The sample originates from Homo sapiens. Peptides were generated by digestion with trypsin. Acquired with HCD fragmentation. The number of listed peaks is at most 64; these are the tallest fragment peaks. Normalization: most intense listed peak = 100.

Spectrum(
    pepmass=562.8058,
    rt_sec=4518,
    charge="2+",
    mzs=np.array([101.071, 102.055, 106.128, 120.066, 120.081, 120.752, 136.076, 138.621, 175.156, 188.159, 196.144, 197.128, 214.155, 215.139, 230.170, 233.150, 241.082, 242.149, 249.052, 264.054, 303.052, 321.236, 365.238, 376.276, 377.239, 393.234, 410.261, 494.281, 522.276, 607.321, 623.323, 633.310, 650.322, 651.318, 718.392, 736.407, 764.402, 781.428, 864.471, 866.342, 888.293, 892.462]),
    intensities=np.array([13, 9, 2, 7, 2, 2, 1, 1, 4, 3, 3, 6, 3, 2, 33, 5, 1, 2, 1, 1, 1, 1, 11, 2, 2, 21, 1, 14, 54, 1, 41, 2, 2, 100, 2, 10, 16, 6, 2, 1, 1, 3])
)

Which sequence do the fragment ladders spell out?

The neutral mass of the precursor (m/z 562.8058, 2+) is 1123.597 Da.

From a start of one proton (1.007), the b ions read from the N-terminal end:
b1 393.234: +392.227 = Y with the terminal +229.16
b2 522.276: +129.042 = E
b3 651.318: +129.042 = E
b4 764.402: +113.084 = L/I
b5 892.462: +128.060 = Q
From the last b ion to the whole peptide (MH+, less water): 214.13 = maybe L/I + T; order not shown

Combined: [TMT6plex]-YEELQ(214.13 Da). These steps give only the mass of each gap. Read L as L or I.

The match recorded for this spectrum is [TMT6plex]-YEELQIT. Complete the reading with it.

- IT: calculated 214.132, observed 214.13
Whole peptide: calculated 1123.596 Da, measured 1123.597.

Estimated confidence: 98%
Annotation:
  120.066 y(1)+ +T
  233.150 y(2)+ +I
  393.234 b(1)+ +[TMT6plex]-Y
  522.276 b(2)+ +E
  651.318 b(3)+ +E
  764.402 b(4)+ +L
  892.462 b(5)+ +Q
  102.055 y(1)-H2O+
  215.139 y(2)-H2O+
  633.310 b(3)-H2O+
  365.238 a(1)+
  494.281 a(2)+
  623.323 a(3)+
  736.407 a(4)+
  864.471 a(5)+
  214.155 LQ-CO internal
  242.149 LQ internal
  101.071 imm. Q
  136.076 imm. Y
  230.170 whole tag